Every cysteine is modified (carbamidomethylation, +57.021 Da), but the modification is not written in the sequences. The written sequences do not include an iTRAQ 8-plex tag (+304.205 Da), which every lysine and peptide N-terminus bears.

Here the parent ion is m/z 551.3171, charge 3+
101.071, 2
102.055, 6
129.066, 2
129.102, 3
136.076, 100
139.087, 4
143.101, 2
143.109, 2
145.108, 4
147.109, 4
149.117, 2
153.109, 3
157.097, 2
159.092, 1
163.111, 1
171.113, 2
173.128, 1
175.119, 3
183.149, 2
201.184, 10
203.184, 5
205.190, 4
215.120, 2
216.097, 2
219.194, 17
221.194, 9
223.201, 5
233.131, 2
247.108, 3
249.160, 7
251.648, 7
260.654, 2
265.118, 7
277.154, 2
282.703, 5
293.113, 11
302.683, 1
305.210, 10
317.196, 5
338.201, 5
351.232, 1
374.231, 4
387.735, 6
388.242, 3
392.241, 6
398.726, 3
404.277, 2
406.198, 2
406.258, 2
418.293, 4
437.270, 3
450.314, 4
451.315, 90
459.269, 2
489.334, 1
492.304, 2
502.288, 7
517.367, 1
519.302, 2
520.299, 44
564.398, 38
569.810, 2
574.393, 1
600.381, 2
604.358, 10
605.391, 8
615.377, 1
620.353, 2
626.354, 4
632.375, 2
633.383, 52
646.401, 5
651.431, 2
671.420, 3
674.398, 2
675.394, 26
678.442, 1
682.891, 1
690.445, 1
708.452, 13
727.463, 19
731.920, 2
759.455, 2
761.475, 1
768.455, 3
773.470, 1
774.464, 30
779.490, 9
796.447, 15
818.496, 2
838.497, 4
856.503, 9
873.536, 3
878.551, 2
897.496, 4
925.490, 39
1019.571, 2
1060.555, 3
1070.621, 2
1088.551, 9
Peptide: SQLYEYLK
Assignment confidence: 0.99
Calculated monoisotopic mass: 1650.9442 Da
Intensity explained: 64%
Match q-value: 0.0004
Taxon: Phaeodactylum tricornutum
Order taken from the database: none
Peak assignments: 101.071 (immonium Q); 102.055 (immonium E); 136.076 (immonium Y); 249.160 (int LY-CO); 265.118 (int YE-CO); 277.154 (int LY); 282.703 (y2++); 293.113 (int YE); 305.210 (cleaved tag); 392.241 (b1+); 406.198 (int LYE); 451.315 (y1+); 492.304 (a2+); 502.288 (b2-H2O+); 520.299 (b2+); 564.398 (y2+); 605.391 (a3+); 615.377 (b3-H2O+); 633.383 (b3+); 727.463 (y3+); 768.455 (a4+); 796.447 (b4+); 838.497 (y4-H2O+); 856.503 (y4+); 897.496 (a5+); 925.490 (b5+); 1019.571 (y5+); 1060.555 (a6+); 1088.551 (b6+)

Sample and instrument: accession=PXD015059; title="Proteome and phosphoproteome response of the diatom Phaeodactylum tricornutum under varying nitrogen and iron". The origin of the sample is Phaeodactylum tricornutum. Experimental condition: material: cells. The peptides result from digestion with trypsin. The instrument in this experiment was LTQ Orbitrap Velos.